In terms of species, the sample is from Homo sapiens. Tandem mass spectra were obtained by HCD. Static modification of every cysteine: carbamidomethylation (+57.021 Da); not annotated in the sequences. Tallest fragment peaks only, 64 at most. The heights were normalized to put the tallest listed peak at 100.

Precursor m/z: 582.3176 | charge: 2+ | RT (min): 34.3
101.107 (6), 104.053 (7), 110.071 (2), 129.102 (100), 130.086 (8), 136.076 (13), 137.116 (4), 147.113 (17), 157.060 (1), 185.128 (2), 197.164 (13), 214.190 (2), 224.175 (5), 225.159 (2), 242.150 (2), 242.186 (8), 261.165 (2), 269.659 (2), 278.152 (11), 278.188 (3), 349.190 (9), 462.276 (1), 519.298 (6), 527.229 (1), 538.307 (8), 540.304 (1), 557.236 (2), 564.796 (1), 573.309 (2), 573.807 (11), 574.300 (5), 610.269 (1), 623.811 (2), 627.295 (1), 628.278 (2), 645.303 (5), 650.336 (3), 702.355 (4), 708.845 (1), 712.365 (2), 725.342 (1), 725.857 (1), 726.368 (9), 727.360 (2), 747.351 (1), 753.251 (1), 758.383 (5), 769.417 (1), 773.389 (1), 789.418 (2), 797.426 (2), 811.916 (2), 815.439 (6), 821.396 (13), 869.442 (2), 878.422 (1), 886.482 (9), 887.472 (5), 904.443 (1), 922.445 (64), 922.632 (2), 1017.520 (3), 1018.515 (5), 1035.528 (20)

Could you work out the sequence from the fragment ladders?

A neutral mass of 1162.621 Da follows from the precursor at m/z 582.3176 with charge 2+.

y-ion ladder, read starting at the C-terminus, from H2O plus a proton (19.018):
y1 147.113: +128.095 = K
y2 278.152: +131.039 = M
y3 349.190: +71.038 = A
y4 462.276: +113.086 = L/I
y5 519.298: +57.022 = G
y6 650.336: +131.038 = M
y8 821.396: +171.060 = perhaps G + N (order unknown)
y9 922.445: +101.049 = T
y10 1035.528: +113.083 = L/I
Last y -> MH+ (whole peptide): 128.10 = K

Start at 1.007 (a proton) and follow the b series from the N-terminus:
b2 242.186: +241.179 = perhaps K + L/I (order unknown)
b(n) 702.355: +460.169 = an unresolved gap
b(n) 815.439: +113.084 = L/I
b(n) 886.482: +71.043 = A
b(n) 1017.520: +131.038 = M
What is left from the last b ion to MH+ less water: 128.10 = K

Together the steps give KLT[171.060 Da]MGLAMK, with each open stretch written as its mass. Leu and Ile weigh the same, so both are written L.

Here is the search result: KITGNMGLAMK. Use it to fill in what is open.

GN weighs 171.064, for the gap of 171.060.
Whole peptide: calculated 1162.620 Da, measured 1162.621.

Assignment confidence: very high
Fragment ions: 101.107 = a1, 104.053 = M immonium, 129.102 = y1-H2O, 130.086 = y1-NH3, 147.113 = y1, 185.128 = int(LA), 214.190 = a2, 224.175 = b2-H2O, 225.159 = b2-NH3, 242.150 = int(GLA), 242.186 = b2, 278.152 = y2, 349.190 = y3, 462.276 = y4, 519.298 = y5, 573.309 = p-H2O²⁺, 573.807 = p-NH3²⁺, 650.336 = y6, 702.355 = b7, 747.351 = y7-NH3, 797.426 = b8-H2O, 815.439 = b8, 821.396 = y8, 869.442 = b9-NH3, 886.482 = b9, 904.443 = y9-H2O, 922.445 = y9, 1017.520 = b10, 1018.515 = y10-NH3, 1035.528 = y10